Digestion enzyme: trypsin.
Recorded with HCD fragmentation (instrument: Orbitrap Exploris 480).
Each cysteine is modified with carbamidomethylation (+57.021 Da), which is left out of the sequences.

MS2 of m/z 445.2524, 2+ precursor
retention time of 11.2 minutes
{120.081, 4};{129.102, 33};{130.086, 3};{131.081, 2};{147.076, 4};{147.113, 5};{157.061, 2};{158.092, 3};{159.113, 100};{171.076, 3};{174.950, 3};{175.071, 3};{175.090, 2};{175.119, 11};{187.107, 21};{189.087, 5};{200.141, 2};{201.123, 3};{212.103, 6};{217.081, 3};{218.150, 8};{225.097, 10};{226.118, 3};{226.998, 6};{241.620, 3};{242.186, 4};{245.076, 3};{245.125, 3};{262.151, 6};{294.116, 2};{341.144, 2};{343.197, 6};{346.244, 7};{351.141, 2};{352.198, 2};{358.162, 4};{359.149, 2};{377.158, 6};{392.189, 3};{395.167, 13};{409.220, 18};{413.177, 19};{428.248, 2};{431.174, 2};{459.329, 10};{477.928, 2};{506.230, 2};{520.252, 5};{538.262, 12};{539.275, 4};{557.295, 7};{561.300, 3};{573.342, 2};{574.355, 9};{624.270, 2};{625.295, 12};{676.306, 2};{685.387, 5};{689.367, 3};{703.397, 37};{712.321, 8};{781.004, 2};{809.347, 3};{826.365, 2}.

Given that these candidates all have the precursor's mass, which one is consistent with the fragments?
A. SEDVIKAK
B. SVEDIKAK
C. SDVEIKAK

The answer is B. How many b and y ions match? 6 for A, 9 for B and 5 for C.

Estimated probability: 95%
Peak labels:
129.102 y1-H2O
130.086 y1-NH3
147.113 y1
159.113 a2
187.107 b2
200.141 y2-H2O
201.123 y2-NH3
217.081 int ED-CO
218.150 y2
242.186 int IK
245.076 int ED
343.197 y6-H2O^2+
346.244 y3
352.198 y6^2+
358.162 int EDI
428.248 int DIKA
431.174 b4
459.329 y4
574.355 y5
685.387 y6-H2O
703.397 y6